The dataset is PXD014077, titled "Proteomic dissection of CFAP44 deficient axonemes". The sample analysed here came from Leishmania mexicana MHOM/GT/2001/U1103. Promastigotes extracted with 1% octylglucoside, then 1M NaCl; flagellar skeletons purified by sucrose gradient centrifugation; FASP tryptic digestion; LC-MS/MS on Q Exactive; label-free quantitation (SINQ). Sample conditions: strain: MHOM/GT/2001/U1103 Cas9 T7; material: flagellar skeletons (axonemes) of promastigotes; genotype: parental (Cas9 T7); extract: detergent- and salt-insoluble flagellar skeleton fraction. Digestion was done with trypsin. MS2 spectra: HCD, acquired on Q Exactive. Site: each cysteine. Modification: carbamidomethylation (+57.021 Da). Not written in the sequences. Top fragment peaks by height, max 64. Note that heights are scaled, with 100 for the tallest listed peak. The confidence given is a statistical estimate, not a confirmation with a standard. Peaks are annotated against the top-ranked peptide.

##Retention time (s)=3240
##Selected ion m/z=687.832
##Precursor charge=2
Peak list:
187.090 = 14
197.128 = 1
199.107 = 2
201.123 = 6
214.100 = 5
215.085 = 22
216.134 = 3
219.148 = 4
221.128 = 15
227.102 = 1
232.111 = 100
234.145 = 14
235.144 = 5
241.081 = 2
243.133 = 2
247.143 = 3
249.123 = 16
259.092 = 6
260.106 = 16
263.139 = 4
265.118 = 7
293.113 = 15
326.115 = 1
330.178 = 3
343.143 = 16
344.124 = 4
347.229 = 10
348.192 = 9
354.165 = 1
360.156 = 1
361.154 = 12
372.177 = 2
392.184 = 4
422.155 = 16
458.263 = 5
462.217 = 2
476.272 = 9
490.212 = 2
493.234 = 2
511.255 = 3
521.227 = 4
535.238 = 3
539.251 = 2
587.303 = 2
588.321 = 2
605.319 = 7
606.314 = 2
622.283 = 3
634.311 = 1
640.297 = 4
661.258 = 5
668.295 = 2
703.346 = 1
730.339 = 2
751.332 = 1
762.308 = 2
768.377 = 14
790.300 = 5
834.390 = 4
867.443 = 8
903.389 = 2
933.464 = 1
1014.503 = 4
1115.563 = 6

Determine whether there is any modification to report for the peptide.
None.

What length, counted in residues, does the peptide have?
11 residues in total.

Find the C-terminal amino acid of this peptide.
Lysine [K].

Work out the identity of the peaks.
{"y2": 234.145, "y3": 347.229, "y4": 476.272, "y5": 605.319, "y6": 768.377, "y7": 867.443, "y8": 1014.503, "y9": 1115.563, "b2": 260.106, "b3": 361.154, "y2-18": 216.134, "y4-18": 458.263, "y5-18": 587.303, "b3-18": 343.143, "b4-18": 490.212, "a2": 232.111, "internal VT": 201.123, "internal FV-28": 219.148, "internal TF-28": 221.128, "internal VY-28": 235.144, "internal EE-18": 241.081, "internal EL": 243.133, "internal FV": 247.143, "internal TF": 249.123, "internal EE": 259.092, "internal VY": 263.139, "internal YE-28": 265.118, "internal YE": 293.113, "internal VTF": 348.192, "internal EEL-18": 354.165, "internal EEL": 372.177, "internal VYE": 392.184, "internal YEE": 422.155, "internal TFVY": 511.255, "internal VYEE": 521.227, "internal YEEL": 535.238, "internal FVYE": 539.251}

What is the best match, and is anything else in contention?
  CVTFVYEELSK: 99%

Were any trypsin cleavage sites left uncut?
No missed cleavages.

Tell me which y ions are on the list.
y2, y3, y4, y5, y6, y7, y8 and y9.

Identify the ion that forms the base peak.
The peak at m/z 232.111 comes from a2, that is, the first 2 residues (CV), charge 1+, minus CO.

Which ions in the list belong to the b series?
b2 and b3.